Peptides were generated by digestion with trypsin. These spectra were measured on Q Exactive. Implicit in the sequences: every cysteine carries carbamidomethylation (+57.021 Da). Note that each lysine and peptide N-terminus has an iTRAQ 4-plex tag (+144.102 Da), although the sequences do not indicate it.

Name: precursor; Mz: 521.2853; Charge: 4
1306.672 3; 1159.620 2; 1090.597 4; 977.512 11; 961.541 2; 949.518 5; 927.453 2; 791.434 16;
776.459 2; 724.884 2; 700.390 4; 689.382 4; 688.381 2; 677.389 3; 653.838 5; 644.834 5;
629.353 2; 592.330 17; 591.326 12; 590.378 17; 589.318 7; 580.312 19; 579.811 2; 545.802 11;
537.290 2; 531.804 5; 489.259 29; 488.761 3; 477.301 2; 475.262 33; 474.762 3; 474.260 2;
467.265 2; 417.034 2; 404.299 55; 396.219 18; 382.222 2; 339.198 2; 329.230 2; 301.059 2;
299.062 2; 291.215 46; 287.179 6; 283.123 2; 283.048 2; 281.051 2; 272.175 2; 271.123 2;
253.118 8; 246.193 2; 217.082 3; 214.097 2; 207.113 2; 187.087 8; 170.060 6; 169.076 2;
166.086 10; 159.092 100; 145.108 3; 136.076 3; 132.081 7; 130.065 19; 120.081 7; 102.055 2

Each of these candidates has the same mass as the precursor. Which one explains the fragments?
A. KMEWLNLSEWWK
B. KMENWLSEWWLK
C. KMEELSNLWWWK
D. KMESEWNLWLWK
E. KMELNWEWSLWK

B: KMENWLSEWWLK.

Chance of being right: 0.99
Fragment matches: 102.055 is immonium E | 145.108 is tag ion | 159.092 is immonium W | 217.082 is internal SE | 287.179 is y3-NH3++ | 291.215 is y1 | 339.198 is b3++ | 396.219 is b4++ | 404.299 is y2 | 489.259 is b5++ | 537.290 is b6-NH3++ | 545.802 is b6++ | 580.312 is b7-H2O++ | 589.318 is b7++ | 590.378 is y3 | 644.834 is b8-H2O++ | 653.838 is b8++ | 677.389 is b3 | 776.459 is y4 | 791.434 is b4 | 949.518 is a5 | 977.512 is b5 | 1090.597 is b6 | 1159.620 is b7-H2O | 1306.672 is b8